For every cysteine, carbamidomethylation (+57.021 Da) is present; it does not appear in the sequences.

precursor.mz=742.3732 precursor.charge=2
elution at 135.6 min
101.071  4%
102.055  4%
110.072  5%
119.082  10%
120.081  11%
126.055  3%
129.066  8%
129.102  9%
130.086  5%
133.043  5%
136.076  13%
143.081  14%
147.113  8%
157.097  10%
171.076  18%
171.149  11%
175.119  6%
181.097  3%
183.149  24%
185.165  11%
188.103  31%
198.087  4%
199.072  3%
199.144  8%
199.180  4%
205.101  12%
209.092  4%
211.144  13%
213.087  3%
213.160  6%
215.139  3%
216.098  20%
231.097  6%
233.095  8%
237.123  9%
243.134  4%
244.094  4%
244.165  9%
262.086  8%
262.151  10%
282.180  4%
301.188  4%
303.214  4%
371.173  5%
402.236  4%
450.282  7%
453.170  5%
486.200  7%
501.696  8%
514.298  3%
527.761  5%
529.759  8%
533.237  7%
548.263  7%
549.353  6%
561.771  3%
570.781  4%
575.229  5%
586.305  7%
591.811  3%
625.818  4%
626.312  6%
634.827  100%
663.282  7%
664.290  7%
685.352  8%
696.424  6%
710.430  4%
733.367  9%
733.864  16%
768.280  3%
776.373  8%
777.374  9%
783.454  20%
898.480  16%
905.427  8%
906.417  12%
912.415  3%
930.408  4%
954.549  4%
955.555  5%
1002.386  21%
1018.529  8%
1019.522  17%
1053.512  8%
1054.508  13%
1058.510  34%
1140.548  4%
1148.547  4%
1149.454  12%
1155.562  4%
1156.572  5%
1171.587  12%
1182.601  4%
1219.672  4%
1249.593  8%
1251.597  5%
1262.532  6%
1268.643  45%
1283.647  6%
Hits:
1. NTPLCDSFVFRK: confident
Formula: C66H102N18O19S; Theoretical neutral mass: 1482.7289 Da; Precursor mass error: +2.0 ppm; Bonds covered: 11 of 11; From protein: Fatty acid CoA ligase Acsl3 (ACSL3, O95573); Organism: Homo sapiens; Measured neutral mass: 1482.732 Da; Order not shown by the fragments: none
Fragment assignments:
ion	m/z
immonium F	120.081
y1-H2O	129.102
y1-NH3	130.086
immonium C(cam)	133.043
y1	147.113
internal PL-CO	183.149
a2	188.103
b2-H2O	198.087
b2-NH3	199.072
internal PL	211.144
b2	216.098
y2	303.214
internal PLC	371.173
y3	450.282
internal PLCD	486.200
y8++	529.759
y4	549.353
y9++	586.305
y10-H2O++	625.818
y10-NH3++	626.312
y10++	634.827
y11++	685.352
y5	696.424
precursor-H2O++	733.367
precursor-NH3++	733.864
y6	783.454
y7	898.480
y8	1058.510
y9	1171.587
y10	1268.643

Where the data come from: Species: Homo sapiens. Conditions of this sample: material: cell line; strain: SKOV3IP1. The peptides result from digestion with trypsin. Which fragmentation method? HCD.